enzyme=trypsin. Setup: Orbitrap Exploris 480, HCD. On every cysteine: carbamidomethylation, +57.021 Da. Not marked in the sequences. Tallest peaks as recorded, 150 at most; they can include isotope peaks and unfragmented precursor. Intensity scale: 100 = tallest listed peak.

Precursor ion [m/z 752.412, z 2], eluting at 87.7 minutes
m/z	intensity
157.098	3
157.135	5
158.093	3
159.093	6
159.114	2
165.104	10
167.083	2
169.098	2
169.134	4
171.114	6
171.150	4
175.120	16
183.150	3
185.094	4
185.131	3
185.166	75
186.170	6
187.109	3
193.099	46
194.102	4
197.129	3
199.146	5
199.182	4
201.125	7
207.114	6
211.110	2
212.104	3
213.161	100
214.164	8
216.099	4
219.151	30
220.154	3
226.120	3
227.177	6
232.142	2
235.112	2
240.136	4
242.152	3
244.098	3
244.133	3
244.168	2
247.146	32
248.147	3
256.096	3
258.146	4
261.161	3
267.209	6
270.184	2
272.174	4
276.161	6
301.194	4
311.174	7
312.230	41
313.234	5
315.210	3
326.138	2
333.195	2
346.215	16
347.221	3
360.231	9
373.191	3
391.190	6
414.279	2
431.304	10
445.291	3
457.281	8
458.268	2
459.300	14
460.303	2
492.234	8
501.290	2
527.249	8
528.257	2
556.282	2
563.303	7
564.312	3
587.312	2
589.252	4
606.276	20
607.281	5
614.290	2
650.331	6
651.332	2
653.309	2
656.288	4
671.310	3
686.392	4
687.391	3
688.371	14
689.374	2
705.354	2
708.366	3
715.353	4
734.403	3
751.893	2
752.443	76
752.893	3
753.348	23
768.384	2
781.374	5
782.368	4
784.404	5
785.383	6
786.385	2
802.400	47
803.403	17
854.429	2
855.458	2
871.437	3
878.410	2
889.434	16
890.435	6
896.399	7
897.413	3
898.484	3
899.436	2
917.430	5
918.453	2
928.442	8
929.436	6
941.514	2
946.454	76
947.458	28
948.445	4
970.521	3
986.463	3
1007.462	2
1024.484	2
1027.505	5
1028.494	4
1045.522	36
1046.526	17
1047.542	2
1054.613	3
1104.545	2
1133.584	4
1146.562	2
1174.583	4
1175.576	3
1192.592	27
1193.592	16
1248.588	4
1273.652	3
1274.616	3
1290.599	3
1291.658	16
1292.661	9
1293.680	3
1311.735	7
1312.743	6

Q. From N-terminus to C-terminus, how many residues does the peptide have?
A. Peptide length = 14 residues.

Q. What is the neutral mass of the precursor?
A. It comes to 1502.809 Da, via (m/z − 1.00728) × 2.

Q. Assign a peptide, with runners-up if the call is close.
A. IVVFVGSPVNTDEK
Confidence: 0.99

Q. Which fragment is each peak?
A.
213.161	b2
946.454	y9
185.166	a2
802.400	y7
312.230	b3
1045.522	y10
247.146	VF internal
219.151	VF-CO internal
947.458	y9 iso1
1192.592	y11
606.276	y5
1046.526	y10 iso1
803.403	y7 iso1
1291.658	y12
346.215	VVF internal
889.434	y8
1193.592	y11 iso1
459.300	b4
431.304	a4
1292.661	y12 iso1
214.164	b2 iso1
492.234	y4
928.442	y9-H2O
527.249	PVNTD internal
311.174	PVN internal
890.435	y8 iso1
186.170	a2 iso1
276.161	y2
199.146	VV internal
313.234	b3 iso1
607.281	y5 iso1
1027.505	y10-H2O
171.150	VV-CO internal
258.146	y2-H2O
589.252	y5-NH3
216.099	NT internal
185.094	SP internal
1174.583	y11-H2O
1028.494	y10-NH3
169.134	PV-CO internal
157.098	VG internal
226.120	VGS-H2O internal
220.154	VF-CO internal iso1
248.147	VF internal iso1
244.133	VGS internal
197.129	PV internal
347.221	VVF internal iso1
1273.652	y12-H2O
460.303	b4 iso1
528.257	PVNTD internal iso1
167.083	SP-H2O internal

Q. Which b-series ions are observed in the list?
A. b2, b3 and b4.

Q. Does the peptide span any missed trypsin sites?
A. The peptide contains none.

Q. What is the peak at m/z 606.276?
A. That's y5 at m/z 606.276, in other words the last 5 residues (NTDEK), charge 1+.

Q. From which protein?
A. 26S proteasome non-ATPase regulatory subunit 4 (778515, Q2F5X3), residues 108 to 121.